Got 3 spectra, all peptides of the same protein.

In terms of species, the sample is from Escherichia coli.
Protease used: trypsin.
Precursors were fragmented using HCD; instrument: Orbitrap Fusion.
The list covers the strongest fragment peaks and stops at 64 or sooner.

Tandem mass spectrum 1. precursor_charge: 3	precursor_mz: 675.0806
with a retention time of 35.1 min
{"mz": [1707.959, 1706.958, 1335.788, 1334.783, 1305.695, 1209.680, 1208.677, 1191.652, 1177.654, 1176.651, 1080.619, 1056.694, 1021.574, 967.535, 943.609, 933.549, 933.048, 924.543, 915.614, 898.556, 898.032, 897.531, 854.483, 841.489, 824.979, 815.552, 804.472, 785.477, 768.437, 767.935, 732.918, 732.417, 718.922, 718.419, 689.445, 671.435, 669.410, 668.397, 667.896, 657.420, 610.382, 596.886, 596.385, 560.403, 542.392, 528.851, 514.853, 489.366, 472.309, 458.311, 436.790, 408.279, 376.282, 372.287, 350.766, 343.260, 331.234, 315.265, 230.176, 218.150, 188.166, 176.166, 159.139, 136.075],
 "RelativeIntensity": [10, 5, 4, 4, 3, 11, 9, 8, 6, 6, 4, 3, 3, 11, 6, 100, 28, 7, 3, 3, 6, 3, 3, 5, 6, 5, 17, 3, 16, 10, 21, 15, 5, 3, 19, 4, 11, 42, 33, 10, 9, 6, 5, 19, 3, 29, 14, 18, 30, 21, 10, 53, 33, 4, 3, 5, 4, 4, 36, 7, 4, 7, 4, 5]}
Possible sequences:
1. (+229.16)-LK(+229.16)DGALYDEALK(+229.16)	99%
Assignments: b3^2+ = 408.279, b8^2+ M+1 = 668.397, y1 = 376.282, b8^2+ = 667.896, b5^2+ = 472.309, b6^2+ = 528.851, b9^2+ M+1 = 732.918, y4 = 689.445, y3 = 560.403, y2 = 489.366, y5 = 804.472, b10^2+ M+1 = 768.437, b9^2+ = 732.417, prec-17^3+ = 669.410, y6 = 967.535, y9 M+1 = 1209.680, b4^2+ = 436.790, b10^2+ = 767.935, b7^2+ = 610.382, y9 = 1208.677, y9-17 = 1191.652, b5 = 943.609, b1 = 343.260, imm Y = 136.075, b3 = 815.552, a1 = 315.265, y7 = 1080.619, y4-18 = 671.435, b8 M+1 = 1335.788, b8 = 1334.783, a5 = 915.614, b6 = 1056.694, b2^2+ = 350.766, y10-18 = 1305.695, y3-18 = 542.392

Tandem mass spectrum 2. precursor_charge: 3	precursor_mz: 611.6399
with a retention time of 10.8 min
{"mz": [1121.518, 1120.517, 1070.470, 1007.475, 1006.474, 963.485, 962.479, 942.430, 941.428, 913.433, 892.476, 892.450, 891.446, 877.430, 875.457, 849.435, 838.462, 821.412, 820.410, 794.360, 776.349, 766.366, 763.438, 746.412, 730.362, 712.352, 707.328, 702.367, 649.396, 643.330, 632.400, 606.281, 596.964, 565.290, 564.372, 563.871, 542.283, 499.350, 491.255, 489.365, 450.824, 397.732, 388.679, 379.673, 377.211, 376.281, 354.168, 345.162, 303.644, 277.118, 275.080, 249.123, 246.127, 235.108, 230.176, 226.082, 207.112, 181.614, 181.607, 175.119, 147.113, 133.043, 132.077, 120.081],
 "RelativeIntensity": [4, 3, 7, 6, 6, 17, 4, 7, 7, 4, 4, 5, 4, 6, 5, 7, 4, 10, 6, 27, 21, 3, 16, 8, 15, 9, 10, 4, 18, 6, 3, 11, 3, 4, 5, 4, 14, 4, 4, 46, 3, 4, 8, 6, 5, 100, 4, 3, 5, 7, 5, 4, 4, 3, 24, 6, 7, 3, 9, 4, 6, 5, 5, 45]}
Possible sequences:
1. (+229.16)-M(+15.99)NDTSFENC(+57.02)IK(+229.16)	99%
Assignments: y1 = 376.281, y2 = 489.365, imm F = 120.081, b5 = 794.360, b5-18 = 776.349, y3 = 649.396, y4 = 763.438, b5-64 = 730.362, b3-64 = 542.283, b3 = 606.281, b4 = 707.328, y4-17 = 746.412, internal SF-28 = 207.112, b6 M+1 = 942.430, internal FE = 277.118, b6 = 941.428, b7 = 1070.470, b4-64 = 643.330, b6-64 = 877.430, b7-64 M+1 = 1007.475, b7-64 = 1006.474, internal NC(+57.02) = 275.080, imm C(cam) = 133.043, y5-17 = 875.457, b1 = 377.211, b2 = 491.255, internal FE-28 = 249.123, y5 = 892.476, b8-64 M+1 = 1121.518, a6 = 913.433, b8-64 = 1120.517, a5 = 766.366, internal SF = 235.108

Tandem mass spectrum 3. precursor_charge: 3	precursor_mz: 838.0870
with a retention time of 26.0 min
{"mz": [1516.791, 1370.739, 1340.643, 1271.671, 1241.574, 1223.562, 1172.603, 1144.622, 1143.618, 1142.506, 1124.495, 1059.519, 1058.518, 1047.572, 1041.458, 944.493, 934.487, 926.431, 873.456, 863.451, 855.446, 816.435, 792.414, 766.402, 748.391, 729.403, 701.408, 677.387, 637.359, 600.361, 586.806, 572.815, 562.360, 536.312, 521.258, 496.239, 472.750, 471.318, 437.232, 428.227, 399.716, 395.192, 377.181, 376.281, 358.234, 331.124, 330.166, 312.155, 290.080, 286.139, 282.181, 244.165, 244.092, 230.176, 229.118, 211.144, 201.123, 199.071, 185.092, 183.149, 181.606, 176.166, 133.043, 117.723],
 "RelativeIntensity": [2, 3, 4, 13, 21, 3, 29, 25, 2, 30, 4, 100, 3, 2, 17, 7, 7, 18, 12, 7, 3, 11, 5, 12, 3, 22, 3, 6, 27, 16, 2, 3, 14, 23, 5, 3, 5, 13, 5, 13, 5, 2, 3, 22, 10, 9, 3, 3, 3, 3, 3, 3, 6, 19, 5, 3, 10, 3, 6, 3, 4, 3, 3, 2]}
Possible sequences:
1. (+229.16)-QIEESGADLVVTDC(+57.02)ETC(+57.02)K(+229.16)	99%
Assignments: b8 = 1059.519, y7 = 1142.506, b9 = 1172.603, y3 = 637.359, y2 = 536.312, y1 = 376.281, b4 = 729.403, y8 = 1241.574, y5 = 926.431, y6 = 1041.458, b3 = 600.361, b2 = 471.318, b10 = 1271.671, y4 = 766.402, b6 = 873.456, b5 = 816.435, b1 = 358.234, internal VT = 201.123, internal SGAD = 331.124, b7 = 944.493, internal GAD = 244.092, internal DL = 229.118, y9 = 1340.643, y7-18 = 1124.495, b6-18 = 855.446, y4-18 = 748.391, b11 = 1370.739, imm C(cam) = 133.043, y8-18 = 1223.562, internal C(+57.02)E = 290.080, a4 = 701.408

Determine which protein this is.
Anaerobic glycerol-3-phosphate dehydrogenase subunit C (glpC, P0A997).

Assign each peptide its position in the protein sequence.
MNDTSFENCIK (1-11), LKDGALYDEALK (43-54), QIEESGADLVVTDCETCK (356-373).

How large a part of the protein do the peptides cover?
They cover 41 of 396 residues (10%).